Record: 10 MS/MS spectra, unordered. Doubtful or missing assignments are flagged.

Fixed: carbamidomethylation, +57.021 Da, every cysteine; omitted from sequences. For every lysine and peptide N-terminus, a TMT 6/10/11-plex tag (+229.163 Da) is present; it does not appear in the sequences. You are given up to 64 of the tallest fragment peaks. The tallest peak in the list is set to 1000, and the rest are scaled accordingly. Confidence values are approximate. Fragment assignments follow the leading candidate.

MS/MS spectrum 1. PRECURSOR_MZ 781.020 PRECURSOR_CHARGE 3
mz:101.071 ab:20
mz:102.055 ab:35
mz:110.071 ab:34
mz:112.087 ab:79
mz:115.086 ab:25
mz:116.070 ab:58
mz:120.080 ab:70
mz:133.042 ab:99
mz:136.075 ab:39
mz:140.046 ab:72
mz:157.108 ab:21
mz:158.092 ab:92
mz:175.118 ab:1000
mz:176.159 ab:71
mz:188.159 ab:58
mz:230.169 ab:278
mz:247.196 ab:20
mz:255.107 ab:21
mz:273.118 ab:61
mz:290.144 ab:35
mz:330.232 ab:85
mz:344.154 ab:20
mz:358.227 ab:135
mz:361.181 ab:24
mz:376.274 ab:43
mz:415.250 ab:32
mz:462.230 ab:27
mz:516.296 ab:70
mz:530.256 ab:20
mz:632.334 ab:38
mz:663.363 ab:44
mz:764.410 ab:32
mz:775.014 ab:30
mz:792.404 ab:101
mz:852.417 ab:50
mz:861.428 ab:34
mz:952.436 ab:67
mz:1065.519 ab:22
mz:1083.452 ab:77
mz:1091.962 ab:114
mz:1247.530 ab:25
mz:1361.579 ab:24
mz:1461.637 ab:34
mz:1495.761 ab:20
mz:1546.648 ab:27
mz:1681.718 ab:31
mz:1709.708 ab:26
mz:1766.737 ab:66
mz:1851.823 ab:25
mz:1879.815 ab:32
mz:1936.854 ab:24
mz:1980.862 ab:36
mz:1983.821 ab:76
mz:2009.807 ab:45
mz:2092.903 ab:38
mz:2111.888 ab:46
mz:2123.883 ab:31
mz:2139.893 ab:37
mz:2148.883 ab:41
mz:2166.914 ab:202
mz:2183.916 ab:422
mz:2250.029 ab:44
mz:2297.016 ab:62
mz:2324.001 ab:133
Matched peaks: no ion series assigned
Leading candidate: no confident match
Observed mass: 2340.038 Da

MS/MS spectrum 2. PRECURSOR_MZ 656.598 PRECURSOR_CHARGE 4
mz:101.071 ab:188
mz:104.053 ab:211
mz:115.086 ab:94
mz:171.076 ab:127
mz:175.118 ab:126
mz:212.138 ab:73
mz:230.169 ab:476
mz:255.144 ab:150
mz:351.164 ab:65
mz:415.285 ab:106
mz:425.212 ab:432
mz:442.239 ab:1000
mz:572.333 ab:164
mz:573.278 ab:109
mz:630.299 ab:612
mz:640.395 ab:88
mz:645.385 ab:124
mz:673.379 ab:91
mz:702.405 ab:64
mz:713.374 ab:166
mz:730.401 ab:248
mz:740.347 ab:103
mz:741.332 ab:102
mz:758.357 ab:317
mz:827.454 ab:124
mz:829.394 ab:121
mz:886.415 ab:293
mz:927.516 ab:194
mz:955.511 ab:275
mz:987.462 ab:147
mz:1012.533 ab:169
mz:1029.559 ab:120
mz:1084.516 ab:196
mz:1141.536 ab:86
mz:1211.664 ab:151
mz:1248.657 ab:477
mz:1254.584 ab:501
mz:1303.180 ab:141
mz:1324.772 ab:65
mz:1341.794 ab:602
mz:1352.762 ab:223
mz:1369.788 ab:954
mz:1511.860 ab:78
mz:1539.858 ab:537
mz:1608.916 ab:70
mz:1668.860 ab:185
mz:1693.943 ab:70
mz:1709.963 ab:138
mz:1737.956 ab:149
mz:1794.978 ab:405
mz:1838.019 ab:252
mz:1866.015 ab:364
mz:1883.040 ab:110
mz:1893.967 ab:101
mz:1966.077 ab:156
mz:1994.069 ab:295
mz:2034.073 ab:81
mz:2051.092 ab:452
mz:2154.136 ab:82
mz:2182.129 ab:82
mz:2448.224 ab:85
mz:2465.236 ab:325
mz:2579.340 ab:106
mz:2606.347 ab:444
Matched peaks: 101.071 is imm(Q), 104.053 is imm(M), 171.076 is internal P[Oxidation]G, 175.118 is y1, 230.169 is cleaved tag, 255.144 is y2-NH3, 415.285 is internal GK, 425.212 is y4-NH3, 442.239 is y4, 572.333 is b3, 573.278 is y5, 630.299 is y6, 640.395 is internal PQGK, 645.385 is a4, 673.379 is b4, 702.405 is a5, 713.374 is b5-NH3, 730.401 is b5, 741.332 is y7-NH3, 758.357 is y7, 827.454 is b6, 829.394 is y8, 886.415 is y9, 927.516 is a7, 955.511 is b7, 987.462 is y10, 1012.533 is b8, 1084.516 is y11, 1141.536 is y12, 1254.584 is y13, 1341.794 is a9, 1352.762 is b9-NH3, 1369.788 is b9, 1511.860 is a11, 1539.858 is b11, 1668.860 is y15, 1709.963 is a13, 1737.956 is b13, 1794.978 is b14, 1838.019 is a15, 1866.015 is b15, 1893.967 is y17, 1966.077 is a16, 1994.069 is b16, 2034.073 is b17-NH3, 2051.092 is b17, 2154.136 is a18, 2182.129 is b18
Leading candidate: RGETGPQGKP[Oxidation]GPTGAQGMP[Oxidation]GPR (75%)
Observed mass: 2622.363 Da

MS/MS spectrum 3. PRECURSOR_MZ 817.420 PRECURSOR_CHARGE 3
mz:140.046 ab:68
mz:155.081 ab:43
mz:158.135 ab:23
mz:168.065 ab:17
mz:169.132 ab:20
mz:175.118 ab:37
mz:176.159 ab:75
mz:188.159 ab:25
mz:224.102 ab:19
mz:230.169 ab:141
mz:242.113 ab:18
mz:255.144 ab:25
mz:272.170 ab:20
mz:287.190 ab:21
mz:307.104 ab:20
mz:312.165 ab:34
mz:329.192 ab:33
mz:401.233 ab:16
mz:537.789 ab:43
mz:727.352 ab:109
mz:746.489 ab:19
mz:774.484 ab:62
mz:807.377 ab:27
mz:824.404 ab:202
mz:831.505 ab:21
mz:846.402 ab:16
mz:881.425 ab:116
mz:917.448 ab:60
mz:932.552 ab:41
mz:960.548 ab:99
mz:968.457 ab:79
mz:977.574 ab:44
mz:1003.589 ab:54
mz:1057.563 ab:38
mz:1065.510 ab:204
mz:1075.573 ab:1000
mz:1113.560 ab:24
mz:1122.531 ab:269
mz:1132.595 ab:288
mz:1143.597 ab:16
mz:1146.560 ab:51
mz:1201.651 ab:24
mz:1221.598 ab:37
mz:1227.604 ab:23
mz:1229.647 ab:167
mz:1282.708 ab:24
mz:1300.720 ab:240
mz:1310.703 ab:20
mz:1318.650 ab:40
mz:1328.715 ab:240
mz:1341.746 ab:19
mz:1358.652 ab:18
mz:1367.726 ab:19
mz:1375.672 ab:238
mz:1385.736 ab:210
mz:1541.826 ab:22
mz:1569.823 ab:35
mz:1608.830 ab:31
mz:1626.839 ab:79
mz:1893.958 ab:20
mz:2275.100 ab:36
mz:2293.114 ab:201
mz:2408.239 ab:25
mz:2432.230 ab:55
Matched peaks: no ion series assigned
Leading candidate: no confident match
Observed mass: 2449.238 Da

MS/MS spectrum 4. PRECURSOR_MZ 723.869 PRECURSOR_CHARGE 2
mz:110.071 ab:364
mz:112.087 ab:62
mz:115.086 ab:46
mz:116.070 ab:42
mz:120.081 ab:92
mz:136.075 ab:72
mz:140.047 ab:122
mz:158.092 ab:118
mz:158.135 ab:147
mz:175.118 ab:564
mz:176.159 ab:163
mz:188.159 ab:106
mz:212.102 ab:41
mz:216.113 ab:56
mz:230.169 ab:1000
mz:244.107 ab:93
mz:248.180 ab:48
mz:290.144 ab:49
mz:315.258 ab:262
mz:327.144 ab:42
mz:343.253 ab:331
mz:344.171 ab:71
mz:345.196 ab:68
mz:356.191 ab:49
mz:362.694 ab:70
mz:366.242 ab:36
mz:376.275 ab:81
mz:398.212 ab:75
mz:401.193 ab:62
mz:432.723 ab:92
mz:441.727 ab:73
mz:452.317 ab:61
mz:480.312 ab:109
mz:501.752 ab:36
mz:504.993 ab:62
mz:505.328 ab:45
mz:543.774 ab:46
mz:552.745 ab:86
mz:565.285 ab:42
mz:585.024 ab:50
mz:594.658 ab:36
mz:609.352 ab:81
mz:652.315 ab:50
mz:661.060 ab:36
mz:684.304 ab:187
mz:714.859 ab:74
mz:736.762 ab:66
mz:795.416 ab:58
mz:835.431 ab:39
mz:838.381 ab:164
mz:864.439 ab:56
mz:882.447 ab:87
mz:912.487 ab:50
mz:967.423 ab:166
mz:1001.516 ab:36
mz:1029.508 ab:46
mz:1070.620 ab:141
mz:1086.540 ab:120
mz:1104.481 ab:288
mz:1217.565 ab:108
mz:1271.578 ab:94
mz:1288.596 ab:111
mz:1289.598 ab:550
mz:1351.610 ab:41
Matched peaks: 110.071 is imm(H), 112.087 is imm(R-NH3), 120.081 is imm(F), 158.092 is y1-NH3, 175.118 is y1, 216.113 is internal GW-CO, 230.169 is cleaved tag, 244.107 is internal GW, 315.258 is a1, 343.253 is b1, 344.171 is y2-NH3, 398.212 is b5²⁺, 401.193 is y3-NH3, 432.723 is b6-H2O²⁺, 441.727 is b6²⁺, 452.317 is a2, 480.312 is b2, 543.774 is b8²⁺, 552.745 is y9²⁺, 565.285 is y4, 609.352 is b3, 652.315 is y5, 714.859 is precursor-H2O²⁺, 795.416 is b5, 838.381 is y7, 864.439 is b6-H2O, 882.447 is b6, 967.423 is y8, 1001.516 is a7, 1029.508 is b7, 1086.540 is b8, 1104.481 is y9
Leading candidate: LHEDASFGWR (99%)
Species: Nematostella vectensis
Observed mass: 1445.723 Da
Stretches of unproven order: D4-A5

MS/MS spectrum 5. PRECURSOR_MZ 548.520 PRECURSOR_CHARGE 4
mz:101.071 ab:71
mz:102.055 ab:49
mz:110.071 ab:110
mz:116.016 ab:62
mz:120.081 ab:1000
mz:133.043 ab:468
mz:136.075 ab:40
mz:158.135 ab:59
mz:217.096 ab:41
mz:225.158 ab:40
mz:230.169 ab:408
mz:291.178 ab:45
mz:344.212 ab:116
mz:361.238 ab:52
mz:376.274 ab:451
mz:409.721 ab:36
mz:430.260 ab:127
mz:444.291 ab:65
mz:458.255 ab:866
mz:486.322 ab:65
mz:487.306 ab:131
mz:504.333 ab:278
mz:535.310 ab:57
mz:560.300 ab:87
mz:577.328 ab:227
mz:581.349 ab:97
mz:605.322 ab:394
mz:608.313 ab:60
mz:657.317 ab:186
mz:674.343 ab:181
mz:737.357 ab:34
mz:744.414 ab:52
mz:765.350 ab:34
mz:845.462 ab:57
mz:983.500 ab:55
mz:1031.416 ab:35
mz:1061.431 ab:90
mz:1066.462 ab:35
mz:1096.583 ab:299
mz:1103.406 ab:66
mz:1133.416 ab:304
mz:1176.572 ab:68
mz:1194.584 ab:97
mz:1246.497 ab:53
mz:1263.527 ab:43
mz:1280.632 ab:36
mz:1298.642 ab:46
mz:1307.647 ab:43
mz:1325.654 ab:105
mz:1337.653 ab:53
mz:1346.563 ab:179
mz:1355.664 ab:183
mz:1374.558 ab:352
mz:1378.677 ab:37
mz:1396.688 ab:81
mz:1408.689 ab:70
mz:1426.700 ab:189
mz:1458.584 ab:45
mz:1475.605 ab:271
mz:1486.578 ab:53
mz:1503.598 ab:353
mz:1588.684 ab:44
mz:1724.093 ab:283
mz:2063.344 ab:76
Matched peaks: 101.071 is imm(Q), 102.055 is imm(E), 120.081 is imm(F), 133.043 is imm(C(cam)), 230.169 is cleaved tag, 344.212 is b2, 376.274 is y1, 430.260 is a3, 458.255 is b3, 486.322 is y2-H2O, 487.306 is y2-NH3, 504.333 is y2, 577.328 is a4, 605.322 is b4, 737.357 is a5, 765.350 is b5, 1133.416 is b9, 1194.584 is y8-NH3, 1246.497 is b10, 1280.632 is y9-H2O, 1298.642 is y9, 1337.653 is y10-H2O, 1346.563 is a11, 1355.664 is y10, 1374.558 is b11, 1408.689 is y11-H2O, 1426.700 is y11, 1475.605 is a12, 1486.578 is b12-NH3, 1503.598 is b12
Leading candidate: GGNFCAGSDLQELAQK and a calcium ion in place of two protons (+37.947 Da), position not fixed by the fragments (90%)
Species: Nematostella vectensis
Observed mass: 2190.051 Da

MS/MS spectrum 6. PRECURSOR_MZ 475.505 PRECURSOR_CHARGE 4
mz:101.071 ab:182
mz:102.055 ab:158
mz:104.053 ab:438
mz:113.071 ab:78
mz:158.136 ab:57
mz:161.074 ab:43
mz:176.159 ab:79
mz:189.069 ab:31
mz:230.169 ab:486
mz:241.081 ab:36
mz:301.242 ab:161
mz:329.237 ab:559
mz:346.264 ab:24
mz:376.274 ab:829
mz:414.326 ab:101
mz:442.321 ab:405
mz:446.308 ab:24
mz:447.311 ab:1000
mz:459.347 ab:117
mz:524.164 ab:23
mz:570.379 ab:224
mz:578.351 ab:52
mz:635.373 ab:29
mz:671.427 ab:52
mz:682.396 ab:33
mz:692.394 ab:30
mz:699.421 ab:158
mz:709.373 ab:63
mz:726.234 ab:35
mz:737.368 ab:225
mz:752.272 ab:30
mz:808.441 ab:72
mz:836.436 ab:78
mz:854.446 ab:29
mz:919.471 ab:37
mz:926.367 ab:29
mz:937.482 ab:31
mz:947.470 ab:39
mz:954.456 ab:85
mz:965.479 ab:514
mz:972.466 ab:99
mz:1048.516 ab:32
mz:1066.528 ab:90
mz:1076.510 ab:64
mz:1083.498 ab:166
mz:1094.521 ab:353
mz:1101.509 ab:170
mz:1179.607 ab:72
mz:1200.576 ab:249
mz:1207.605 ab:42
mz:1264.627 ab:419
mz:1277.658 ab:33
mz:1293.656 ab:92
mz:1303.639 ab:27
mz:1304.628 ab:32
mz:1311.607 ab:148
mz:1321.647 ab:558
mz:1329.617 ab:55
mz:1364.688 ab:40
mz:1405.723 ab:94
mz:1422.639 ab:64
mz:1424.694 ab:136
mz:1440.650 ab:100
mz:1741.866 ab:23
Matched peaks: 101.071 is imm(Q), 102.055 is imm(E), 104.053 is imm(M), 161.074 is internal GM-CO, 189.069 is internal GM, 230.169 is cleaved tag, 301.242 is a1, 329.237 is b1, 376.274 is y1, 414.326 is a2, 442.321 is b2, 447.311 is y2, 524.164 is internal QEVE[Cation:Ca], 570.379 is b3, 578.351 is y3, 635.373 is y4, 671.427 is a4, 682.396 is b4-NH3, 692.394 is y5, 699.421 is b4, 937.482 is a6, 947.470 is b6-H2O, 965.479 is b6, 1066.528 is a7, 1076.510 is b7-H2O, 1083.498 is y8-H2O, 1094.521 is b7, 1101.509 is y8, 1179.607 is a8, 1200.576 is y9, 1207.605 is b8, 1264.627 is b9, 1293.656 is a10, 1303.639 is b10-H2O, 1304.628 is b10-NH3, 1311.607 is y10-H2O, 1321.647 is b10, 1329.617 is y10, 1440.650 is y11-NH3
Leading candidate: VIQEVEELGGMAK and a calcium ion in place of two protons (+37.947 Da), position not fixed by the fragments (90%)
Species: Nematostella vectensis
Observed mass: 1897.991 Da

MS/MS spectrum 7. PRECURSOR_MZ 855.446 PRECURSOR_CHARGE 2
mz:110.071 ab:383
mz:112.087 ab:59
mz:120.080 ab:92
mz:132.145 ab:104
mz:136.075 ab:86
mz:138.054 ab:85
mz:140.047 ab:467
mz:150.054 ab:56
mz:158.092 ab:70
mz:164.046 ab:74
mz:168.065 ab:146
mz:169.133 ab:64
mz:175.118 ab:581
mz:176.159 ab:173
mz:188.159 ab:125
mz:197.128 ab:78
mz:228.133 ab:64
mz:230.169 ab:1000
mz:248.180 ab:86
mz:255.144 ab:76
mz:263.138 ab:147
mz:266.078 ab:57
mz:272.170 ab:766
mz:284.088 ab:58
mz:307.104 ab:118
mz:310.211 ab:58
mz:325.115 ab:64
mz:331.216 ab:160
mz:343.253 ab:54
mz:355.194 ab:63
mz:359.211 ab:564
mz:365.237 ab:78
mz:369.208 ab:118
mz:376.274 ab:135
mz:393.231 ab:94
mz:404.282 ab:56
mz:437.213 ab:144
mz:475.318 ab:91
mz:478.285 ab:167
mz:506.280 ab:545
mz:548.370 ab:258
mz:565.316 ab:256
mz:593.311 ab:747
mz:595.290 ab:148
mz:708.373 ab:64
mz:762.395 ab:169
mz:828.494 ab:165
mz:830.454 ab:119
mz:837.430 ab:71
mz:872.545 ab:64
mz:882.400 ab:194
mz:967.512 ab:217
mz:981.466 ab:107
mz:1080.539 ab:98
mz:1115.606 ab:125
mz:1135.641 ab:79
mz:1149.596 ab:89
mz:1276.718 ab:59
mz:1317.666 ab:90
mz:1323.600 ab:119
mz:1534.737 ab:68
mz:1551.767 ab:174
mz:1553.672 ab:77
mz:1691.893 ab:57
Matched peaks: 112.087 is imm(R-NH3), 136.075 is imm(Y), 158.092 is y1-NH3, 175.118 is y1, 230.169 is cleaved tag, 365.237 is a1, 393.231 is b1, 595.290 is b3, 828.494 is y7, 882.400 is b6, 981.466 is b7, 1080.539 is b8, 1115.606 is y10, 1317.666 is y12
Leading candidate: YSDTADVVLNLN[Deamidated]R (90%); alternatively YSDTADVVLN[Deamidated]LNR (5%)
Too few site-determining ions to place the modification firmly.
Species: Nematostella vectensis
Observed mass: 1708.877 Da
Stretches of unproven order: S2-D3, T4-D6, L9-N12

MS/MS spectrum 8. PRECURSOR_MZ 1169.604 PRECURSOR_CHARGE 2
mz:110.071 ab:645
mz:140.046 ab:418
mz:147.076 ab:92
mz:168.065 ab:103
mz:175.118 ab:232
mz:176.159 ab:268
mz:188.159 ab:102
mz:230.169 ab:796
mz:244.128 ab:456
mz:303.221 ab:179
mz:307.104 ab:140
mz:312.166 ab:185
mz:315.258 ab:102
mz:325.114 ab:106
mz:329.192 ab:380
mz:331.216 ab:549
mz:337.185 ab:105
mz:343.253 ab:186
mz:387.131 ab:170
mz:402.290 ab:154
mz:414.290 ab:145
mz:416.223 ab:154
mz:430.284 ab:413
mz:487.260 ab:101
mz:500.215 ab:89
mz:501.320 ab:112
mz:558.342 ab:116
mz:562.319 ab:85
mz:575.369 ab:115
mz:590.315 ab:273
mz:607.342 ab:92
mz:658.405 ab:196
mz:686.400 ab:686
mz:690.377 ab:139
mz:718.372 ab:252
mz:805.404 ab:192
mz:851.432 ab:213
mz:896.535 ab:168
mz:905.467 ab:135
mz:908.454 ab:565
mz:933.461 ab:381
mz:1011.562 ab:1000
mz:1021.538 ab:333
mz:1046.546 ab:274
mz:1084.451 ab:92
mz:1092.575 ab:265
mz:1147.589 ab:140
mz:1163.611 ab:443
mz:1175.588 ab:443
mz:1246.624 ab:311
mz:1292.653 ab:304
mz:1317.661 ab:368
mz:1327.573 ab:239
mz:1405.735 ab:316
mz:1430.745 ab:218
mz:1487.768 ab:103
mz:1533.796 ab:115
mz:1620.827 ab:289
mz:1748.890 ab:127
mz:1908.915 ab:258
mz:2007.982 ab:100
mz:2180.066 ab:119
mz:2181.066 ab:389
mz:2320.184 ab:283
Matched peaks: 175.118 is y1, 230.169 is cleaved tag, 303.221 is a1, 312.166 is y3-NH3, 329.192 is y3, 331.216 is b1, 402.290 is a2, 416.223 is y4, 430.284 is b2, 487.260 is y5, 562.319 is a3, 590.315 is b3, 690.377 is a4, 718.372 is b4, 805.404 is b5, 851.432 is y9, 905.467 is a6, 908.454 is y10, 933.461 is b6, 1021.538 is y11, 1046.546 is b7, 1092.575 is y12, 1147.589 is a8, 1163.611 is y13, 1175.588 is b8, 1246.624 is b9, 1292.653 is y14, 1317.661 is b10, 1405.735 is y15, 1430.745 is b11, 1487.768 is b12, 1533.796 is y16, 1620.827 is y17, 1748.890 is y18, 1908.915 is y19, 2007.982 is y20
Leading candidate: TVCQSQLEAALGPD[Dehydrated]GIASPGR (85%)
Species: Nematostella vectensis
Observed mass: 2337.193 Da
Stretches of unproven order: P13-I16, P19-G20

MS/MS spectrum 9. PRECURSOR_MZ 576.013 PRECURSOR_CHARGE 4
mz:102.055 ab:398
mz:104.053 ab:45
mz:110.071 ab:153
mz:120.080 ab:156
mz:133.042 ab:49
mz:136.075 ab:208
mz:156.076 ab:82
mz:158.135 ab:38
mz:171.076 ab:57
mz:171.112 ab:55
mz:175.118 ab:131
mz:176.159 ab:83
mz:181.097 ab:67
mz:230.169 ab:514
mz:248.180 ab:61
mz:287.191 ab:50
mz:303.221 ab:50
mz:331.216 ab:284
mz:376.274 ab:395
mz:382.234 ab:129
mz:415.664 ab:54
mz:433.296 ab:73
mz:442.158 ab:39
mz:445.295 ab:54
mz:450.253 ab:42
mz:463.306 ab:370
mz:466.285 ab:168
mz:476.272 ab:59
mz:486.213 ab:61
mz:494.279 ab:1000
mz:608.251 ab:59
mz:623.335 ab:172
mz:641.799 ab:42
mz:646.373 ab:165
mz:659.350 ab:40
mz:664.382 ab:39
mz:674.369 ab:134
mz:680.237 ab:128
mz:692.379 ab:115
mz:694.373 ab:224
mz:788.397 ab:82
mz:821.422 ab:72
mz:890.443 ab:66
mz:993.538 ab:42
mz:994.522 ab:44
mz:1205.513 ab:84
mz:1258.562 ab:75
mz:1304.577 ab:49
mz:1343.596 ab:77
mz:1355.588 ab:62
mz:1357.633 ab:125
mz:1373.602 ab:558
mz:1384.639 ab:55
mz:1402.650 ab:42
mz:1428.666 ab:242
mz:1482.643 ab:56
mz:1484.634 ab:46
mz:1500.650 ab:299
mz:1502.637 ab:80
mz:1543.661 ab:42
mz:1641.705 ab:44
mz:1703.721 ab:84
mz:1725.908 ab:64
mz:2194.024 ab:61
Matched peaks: 102.055 is imm(E), 104.053 is imm(M), 133.042 is imm(C(cam)), 136.075 is imm(Y), 230.169 is cleaved tag, 303.221 is a1, 331.216 is b1, 376.274 is y1, 415.664 is y5-NH3²⁺, 445.295 is y2-H2O, 463.306 is y2, 466.285 is a2, 476.272 is b2-H2O, 494.279 is b2, 623.335 is y3, 664.382 is a4, 674.369 is b4-H2O, 692.379 is b4, 694.373 is y4, 821.422 is b5, 1543.661 is b11-CH4SO
Leading candidate: TYPTECVM[Oxidation]QVDACSK and a calcium ion in place of two protons (+37.947 Da), position not fixed by the fragments (90%)
Species: Nematostella vectensis
Observed mass: 2300.023 Da

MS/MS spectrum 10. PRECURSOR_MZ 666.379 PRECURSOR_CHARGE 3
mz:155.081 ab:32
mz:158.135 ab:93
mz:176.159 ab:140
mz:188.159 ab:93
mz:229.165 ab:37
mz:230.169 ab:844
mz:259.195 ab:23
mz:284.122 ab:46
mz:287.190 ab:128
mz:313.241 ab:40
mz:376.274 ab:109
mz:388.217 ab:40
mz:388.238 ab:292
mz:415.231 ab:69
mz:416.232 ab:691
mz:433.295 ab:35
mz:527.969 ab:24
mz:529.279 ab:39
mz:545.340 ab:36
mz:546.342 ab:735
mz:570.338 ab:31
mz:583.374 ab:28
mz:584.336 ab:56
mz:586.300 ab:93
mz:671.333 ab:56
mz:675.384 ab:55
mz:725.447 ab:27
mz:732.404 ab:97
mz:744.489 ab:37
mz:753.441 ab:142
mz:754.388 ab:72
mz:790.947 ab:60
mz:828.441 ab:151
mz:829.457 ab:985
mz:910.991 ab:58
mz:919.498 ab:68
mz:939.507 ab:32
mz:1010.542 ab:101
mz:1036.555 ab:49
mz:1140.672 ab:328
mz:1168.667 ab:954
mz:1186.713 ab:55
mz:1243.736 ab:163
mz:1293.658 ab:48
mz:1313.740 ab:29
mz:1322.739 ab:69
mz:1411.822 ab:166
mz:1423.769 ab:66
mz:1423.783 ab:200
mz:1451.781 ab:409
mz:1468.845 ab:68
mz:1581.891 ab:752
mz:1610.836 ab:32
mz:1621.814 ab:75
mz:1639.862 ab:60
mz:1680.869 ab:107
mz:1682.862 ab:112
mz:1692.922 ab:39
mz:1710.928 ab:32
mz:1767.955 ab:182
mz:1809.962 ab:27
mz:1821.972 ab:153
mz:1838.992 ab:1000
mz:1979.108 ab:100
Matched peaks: 155.081 is internal GP, 230.169 is cleaved tag, 259.195 is a1, 284.122 is internal PGE, 287.190 is b1, 376.274 is y1, 388.238 is a2, 415.231 is y6²⁺, 416.232 is b2, 433.295 is y2, 527.969 is y12³⁺, 529.279 is b3, 546.342 is y3, 583.374 is internal PAGK, 586.300 is b4, 675.384 is y4, 732.404 is y5, 753.441 is internal P[Oxidation]GPAGK, 754.388 is b6, 829.457 is y6, 1140.672 is a8, 1168.667 is b8, 1186.713 is y7, 1243.736 is y8, 1322.739 is b10, 1411.822 is y10, 1423.783 is a11, 1451.781 is b11, 1468.845 is y11, 1581.891 is y12, 1692.922 is y13-H2O, 1710.928 is y13
Leading candidate: GEP[Oxidation]GPAGKPGEP[Oxidation]GK (90%)
Species: Nematostella vectensis
Observed mass: 1996.115 Da
Stretches of unproven order: P5-A6

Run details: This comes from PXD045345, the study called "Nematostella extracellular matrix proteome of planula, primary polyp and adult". Sample origin: Nematostella vectensis. Enzyme: trypsin. Note that the instrument was Q Exactive.